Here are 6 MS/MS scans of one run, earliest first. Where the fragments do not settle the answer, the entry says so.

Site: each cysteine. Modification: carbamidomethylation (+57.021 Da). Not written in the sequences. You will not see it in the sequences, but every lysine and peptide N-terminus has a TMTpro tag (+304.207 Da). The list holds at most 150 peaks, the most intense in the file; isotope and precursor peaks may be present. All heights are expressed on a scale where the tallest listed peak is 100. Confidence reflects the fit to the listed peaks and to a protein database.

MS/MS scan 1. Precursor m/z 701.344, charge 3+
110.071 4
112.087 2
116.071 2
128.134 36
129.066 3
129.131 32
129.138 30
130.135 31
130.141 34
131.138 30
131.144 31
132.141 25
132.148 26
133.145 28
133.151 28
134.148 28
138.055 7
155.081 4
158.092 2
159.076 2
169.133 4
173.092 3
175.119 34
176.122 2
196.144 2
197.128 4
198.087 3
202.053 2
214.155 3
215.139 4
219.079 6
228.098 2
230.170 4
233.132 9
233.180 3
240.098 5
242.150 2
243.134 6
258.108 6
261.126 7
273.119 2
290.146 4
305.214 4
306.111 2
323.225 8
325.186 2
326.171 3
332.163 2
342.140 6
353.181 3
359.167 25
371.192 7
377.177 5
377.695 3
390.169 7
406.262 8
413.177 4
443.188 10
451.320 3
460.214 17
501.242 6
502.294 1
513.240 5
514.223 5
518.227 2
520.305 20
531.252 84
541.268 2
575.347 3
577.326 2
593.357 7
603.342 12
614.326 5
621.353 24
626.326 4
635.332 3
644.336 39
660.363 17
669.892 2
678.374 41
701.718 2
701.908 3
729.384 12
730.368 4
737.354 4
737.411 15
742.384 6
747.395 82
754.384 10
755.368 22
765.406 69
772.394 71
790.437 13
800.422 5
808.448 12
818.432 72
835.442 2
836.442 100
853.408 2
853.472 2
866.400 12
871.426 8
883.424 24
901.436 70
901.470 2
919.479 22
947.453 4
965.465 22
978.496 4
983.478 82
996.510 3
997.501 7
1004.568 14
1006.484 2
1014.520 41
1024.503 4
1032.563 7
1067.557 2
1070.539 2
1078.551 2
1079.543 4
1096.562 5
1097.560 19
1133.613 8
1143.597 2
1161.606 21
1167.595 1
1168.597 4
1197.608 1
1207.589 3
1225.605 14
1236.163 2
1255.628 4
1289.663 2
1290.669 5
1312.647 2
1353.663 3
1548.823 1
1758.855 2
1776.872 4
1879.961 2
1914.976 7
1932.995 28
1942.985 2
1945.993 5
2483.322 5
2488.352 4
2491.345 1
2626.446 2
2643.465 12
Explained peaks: none made
Potential peptides: not identified

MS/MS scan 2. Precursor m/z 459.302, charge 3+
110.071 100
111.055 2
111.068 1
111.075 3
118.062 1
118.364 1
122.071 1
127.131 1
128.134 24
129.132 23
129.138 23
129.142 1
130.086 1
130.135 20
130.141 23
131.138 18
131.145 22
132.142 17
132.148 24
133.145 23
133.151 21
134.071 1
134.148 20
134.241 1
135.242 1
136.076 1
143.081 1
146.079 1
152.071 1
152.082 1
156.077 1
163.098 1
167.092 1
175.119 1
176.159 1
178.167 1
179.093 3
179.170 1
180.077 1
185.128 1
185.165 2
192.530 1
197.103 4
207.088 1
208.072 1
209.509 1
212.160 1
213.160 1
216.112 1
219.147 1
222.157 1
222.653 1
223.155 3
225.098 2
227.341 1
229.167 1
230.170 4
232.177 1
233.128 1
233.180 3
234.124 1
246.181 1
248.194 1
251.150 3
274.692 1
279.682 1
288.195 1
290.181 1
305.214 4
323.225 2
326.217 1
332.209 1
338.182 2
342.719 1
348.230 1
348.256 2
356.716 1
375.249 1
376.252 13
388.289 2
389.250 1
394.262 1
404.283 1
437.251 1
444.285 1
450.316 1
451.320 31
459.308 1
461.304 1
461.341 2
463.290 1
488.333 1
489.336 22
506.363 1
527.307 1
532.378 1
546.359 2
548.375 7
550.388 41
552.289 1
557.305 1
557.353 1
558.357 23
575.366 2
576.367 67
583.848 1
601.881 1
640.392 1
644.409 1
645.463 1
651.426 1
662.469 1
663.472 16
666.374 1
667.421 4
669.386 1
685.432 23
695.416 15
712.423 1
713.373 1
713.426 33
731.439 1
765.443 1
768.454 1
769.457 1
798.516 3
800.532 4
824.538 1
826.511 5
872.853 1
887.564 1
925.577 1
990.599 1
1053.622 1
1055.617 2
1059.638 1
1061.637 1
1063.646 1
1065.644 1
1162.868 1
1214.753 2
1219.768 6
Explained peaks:
451.320 y1
550.388 y2
663.472 y3
800.532 y4
887.564 y5
444.285 y5^2
376.252 b1
489.336 b2
576.367 b3
713.426 b4
826.511 b5
925.577 b6
463.290 b6^2
532.378 y2-18
645.463 y3-18
558.357 b3-18
695.416 b4-18
348.256 a1
461.341 a2
548.375 a3
685.432 a4
798.516 a5
185.165 LV-28 internal
197.103 SH-28 internal
207.088 SH-18 internal
213.160 LV internal
223.155 HL-28 internal
225.098 SH internal
251.150 HL internal
338.182 LSH internal
437.251 SHLV internal
110.071 immonium H
305.214 cleaved tag
127.131 reporter
128.134 reporter
129.132 reporter
129.138 reporter
129.142 reporter
130.135 reporter
130.141 reporter
131.138 reporter
131.145 reporter
132.142 reporter
132.148 reporter
133.145 reporter
133.151 reporter
134.148 reporter
111.075 immonium H+i
Potential peptides:
  ALSHLVK [strong, 95%]

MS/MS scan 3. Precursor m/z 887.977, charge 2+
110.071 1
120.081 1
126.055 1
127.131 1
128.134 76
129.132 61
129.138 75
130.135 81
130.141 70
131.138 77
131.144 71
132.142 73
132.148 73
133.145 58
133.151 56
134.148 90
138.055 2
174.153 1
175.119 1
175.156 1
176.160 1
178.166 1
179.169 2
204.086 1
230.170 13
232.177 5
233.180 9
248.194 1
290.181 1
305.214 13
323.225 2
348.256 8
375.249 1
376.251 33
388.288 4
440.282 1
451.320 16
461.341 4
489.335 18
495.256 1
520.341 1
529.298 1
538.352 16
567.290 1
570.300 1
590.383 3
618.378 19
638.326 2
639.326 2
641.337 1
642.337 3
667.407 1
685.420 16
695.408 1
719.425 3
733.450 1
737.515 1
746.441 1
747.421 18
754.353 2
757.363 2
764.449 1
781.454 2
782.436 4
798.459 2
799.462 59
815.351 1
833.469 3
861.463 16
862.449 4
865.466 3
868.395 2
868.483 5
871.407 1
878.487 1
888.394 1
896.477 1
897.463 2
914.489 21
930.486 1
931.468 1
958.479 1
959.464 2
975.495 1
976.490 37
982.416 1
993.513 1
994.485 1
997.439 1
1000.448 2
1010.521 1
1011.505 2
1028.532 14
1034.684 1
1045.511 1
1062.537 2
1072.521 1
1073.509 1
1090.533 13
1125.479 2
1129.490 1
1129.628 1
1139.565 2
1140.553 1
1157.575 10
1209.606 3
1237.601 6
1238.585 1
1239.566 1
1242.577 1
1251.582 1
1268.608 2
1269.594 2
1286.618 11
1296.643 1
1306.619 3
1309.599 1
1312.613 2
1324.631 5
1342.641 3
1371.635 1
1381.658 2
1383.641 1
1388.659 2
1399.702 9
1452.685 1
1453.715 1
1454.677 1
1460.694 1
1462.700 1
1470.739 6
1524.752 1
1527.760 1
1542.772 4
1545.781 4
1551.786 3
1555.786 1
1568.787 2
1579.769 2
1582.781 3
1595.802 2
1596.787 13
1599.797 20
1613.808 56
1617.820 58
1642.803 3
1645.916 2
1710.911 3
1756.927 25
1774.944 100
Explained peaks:
451.320 y1
914.489 y5
1028.532 y6
1157.575 y7
618.378 b3
747.421 b4
861.463 b5
1324.631 b9
896.477 y5-18
897.463 y5-17
1010.521 y6-18
1011.505 y6-17
1139.565 y7-18
1140.553 y7-17
1306.619 b9-18
590.383 a3
719.425 a4
833.469 a5
1296.643 a9
1774.944 prec
305.214 cleaved tag
127.131 reporter
128.134 reporter
129.132 reporter
129.138 reporter
130.135 reporter
130.141 reporter
131.138 reporter
131.144 reporter
132.142 reporter
132.148 reporter
133.145 reporter
133.151 reporter
134.148 reporter
Potential peptides:
  DVVENGENYK [weak, 50%]

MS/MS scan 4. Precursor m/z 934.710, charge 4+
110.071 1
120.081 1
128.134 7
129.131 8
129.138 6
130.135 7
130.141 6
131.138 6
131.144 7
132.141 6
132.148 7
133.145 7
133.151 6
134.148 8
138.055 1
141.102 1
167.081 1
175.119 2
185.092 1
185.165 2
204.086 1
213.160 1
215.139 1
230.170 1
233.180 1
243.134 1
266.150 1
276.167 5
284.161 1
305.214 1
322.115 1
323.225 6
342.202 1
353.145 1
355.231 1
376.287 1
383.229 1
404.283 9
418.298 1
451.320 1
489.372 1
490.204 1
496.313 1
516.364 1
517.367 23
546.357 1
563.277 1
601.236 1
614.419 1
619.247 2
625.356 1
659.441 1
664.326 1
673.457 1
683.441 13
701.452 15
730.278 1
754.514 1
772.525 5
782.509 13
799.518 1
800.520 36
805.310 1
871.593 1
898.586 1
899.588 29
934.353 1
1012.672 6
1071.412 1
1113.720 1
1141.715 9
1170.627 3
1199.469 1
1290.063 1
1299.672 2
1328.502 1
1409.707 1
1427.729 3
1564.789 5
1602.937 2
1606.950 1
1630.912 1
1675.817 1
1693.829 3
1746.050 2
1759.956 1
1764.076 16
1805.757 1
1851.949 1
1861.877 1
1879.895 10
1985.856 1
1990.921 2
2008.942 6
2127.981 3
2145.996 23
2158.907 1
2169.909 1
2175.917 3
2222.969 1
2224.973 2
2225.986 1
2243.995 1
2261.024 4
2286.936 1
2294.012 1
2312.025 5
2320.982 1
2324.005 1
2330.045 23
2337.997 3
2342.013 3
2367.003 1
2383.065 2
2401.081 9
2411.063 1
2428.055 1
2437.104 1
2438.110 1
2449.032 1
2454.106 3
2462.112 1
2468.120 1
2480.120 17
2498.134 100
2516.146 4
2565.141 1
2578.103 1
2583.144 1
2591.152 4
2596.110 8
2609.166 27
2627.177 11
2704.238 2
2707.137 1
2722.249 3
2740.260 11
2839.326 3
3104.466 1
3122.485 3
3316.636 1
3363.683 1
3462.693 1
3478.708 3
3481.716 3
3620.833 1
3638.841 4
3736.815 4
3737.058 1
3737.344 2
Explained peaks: none made
Potential peptides: no confident match

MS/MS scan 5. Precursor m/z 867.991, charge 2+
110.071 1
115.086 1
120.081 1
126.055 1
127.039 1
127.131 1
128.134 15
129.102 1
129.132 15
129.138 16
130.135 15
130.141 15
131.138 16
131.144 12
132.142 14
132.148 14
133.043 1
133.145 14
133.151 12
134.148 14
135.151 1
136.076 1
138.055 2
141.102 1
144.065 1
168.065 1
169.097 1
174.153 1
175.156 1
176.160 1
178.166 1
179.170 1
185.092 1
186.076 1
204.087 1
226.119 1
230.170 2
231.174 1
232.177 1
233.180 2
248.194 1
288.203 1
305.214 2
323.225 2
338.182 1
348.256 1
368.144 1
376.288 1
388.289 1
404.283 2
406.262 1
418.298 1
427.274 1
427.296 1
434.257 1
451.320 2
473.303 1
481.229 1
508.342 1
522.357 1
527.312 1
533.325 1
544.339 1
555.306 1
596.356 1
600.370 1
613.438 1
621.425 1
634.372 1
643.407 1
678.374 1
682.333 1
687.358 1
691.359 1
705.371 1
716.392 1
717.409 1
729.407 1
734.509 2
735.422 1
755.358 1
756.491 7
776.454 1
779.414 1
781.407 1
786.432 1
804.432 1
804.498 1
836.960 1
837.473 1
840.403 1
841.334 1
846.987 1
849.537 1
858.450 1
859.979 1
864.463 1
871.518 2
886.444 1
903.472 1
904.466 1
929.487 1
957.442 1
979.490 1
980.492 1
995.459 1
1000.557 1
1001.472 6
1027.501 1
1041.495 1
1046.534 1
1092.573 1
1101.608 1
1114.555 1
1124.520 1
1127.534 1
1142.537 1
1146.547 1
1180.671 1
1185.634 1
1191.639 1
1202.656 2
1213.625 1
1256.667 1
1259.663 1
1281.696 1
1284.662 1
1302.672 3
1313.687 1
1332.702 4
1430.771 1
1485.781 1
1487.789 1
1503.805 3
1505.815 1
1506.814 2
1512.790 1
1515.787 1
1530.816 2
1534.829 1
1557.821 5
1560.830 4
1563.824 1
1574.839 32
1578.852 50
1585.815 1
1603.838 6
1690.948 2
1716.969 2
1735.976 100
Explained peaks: none made
Potential peptides: no reliable match

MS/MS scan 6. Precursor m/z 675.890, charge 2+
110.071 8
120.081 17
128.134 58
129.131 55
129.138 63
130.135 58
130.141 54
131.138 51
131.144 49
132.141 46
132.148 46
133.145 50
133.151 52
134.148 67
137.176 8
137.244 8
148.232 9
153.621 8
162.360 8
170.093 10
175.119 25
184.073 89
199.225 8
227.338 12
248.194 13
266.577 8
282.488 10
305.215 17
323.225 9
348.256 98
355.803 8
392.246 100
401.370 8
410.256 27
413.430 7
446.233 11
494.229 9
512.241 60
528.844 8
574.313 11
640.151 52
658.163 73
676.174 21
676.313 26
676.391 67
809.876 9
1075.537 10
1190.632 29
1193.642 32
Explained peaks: none made
Potential peptides: unassigned

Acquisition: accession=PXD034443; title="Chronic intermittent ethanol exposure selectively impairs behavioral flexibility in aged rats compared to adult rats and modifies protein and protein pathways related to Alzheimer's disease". This one is from Rattus norvegicus. Recorded for this sample: material: hippocampus; time: aged (70 weeks old at start); tmt mix: ethanol gavage and water gavage rats; fraction: 18. The proteins were cleaved with trypsin. MS instrument: Q Exactive HF.